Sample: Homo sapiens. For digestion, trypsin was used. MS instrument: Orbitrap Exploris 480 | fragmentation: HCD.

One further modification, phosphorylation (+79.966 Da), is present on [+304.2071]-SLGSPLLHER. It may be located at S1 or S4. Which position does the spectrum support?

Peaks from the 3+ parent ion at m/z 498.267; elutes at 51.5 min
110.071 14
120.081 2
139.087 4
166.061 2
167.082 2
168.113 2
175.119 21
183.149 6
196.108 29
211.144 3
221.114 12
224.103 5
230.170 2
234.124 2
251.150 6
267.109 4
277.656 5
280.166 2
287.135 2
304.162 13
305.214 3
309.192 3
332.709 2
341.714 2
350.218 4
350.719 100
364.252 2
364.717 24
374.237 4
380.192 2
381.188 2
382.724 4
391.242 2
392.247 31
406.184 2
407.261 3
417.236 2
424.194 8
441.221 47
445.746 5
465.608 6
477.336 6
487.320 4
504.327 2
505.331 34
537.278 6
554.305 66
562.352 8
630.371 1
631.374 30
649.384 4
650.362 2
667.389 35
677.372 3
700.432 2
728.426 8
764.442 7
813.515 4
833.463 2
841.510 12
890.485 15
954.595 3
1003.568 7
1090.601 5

Compatible with b1 at 392.247, b2 at 505.331 and b3 at 562.352: S4. Not compatible: S1. The modification resides on S4; written in full, [+304.2071]-SLGS[+79.9663]PLLHER.

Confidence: 99%
Matched peaks:
H immonium: 110.071
y1: 175.119
int PL-CO: 183.149
int PL: 211.144
y3^2: 221.114
int LH: 251.150
int HE: 267.109
y4^2: 277.656
y2-NH3: 287.135
y2: 304.162
tag ion: 305.214
a1: 364.252
int LHE: 380.192
y6^2: 382.724
b1: 392.247
y7-H3PO4^2: 417.236
y3-NH3: 424.194
y3: 441.221
y8-H3PO4^2: 445.746
precursor-H3PO4^3: 465.608
a2: 477.336
b2-H2O: 487.320
b2: 505.331
y4-NH3: 537.278
y4: 554.305
b3: 562.352
b4-H3PO4: 631.374
y5-H2O: 649.384
y5-NH3: 650.362
y5: 667.389
b5-H3PO4: 728.426
y6: 764.442
y7-H3PO4: 833.463
b6-H3PO4: 841.510
y8-H3PO4: 890.485
b7-H3PO4: 954.595
y9-H3PO4: 1003.568